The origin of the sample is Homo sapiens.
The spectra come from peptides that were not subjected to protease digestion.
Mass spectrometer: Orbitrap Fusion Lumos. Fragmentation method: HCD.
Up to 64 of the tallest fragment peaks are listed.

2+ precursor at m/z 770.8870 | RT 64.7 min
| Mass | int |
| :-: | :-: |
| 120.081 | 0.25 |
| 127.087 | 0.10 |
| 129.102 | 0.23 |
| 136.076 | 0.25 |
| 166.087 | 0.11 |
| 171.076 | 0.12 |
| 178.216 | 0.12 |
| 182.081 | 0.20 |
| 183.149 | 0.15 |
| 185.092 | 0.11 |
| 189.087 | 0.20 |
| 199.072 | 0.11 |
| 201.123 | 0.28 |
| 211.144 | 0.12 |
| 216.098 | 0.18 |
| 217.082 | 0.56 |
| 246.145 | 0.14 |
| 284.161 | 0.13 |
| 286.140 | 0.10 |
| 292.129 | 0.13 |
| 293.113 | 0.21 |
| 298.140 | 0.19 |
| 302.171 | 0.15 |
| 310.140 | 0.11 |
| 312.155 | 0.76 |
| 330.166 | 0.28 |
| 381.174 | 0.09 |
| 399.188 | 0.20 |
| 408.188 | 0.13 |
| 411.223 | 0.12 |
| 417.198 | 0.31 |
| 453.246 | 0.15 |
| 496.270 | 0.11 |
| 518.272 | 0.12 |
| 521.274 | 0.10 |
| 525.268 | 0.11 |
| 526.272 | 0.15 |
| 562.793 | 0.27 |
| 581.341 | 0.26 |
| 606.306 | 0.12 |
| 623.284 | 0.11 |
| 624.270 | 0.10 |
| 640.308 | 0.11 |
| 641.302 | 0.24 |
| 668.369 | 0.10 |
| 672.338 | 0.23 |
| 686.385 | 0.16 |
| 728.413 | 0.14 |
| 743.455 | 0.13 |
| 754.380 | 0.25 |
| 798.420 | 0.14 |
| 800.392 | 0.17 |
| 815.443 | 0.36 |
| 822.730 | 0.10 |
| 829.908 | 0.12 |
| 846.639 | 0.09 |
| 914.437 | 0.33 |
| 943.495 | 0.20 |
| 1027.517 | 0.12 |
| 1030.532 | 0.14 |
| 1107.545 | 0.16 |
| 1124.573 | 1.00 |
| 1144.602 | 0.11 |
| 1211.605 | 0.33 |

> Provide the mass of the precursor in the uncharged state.
Evaluating 2 × (m/z − 1.00728) gives 1539.759 Da.

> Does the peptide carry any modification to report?
No, there is none to report.

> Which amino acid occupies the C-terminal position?
Tyrosine, i.e. Y.

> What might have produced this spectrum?
DTISPLNQKFSQY (prob. 99%)

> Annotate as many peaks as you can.
1124.573 is y9 | 312.155 is b3-H2O | 217.082 is b2 | 1211.605 is y10 | 914.437 is y7 | 417.198 is b4 | 201.123 is IS internal | 330.166 is b3 | 562.793 is y9^2 | 581.341 is PLNQK internal | 120.081 is immonium F | 136.076 is immonium Y | 672.338 is y5 | 293.113 is y2-NH3 | 189.087 is a2 | 399.188 is b4-H2O | 182.081 is y1 | 216.098 is SQ internal | 800.392 is y6 | 1107.545 is y9-NH3 | 183.149 is PL-CO internal | 302.171 is a3 | 453.246 is PLNQ internal | 728.413 is PLNQKF internal | 292.129 is y2-H2O | 1027.517 is y8 | 518.272 is NQKF internal | 211.144 is PL internal | 606.306 is y10^2 | 199.072 is b2-H2O | 185.092 is SP internal | 1144.602 is b10 | 310.140 is y2

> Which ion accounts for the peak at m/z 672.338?
Identity of m/z 672.338: y5 - the last 5 residues (KFSQY), charge 1+.

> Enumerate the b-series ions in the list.
b2, b3, b4 and b10.

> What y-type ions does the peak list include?
y1, y2, y5, y6, y7, y8, y9 and y10.

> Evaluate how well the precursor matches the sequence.
Calculation gives m/z 770.8857, hence an error of +1.6 ppm.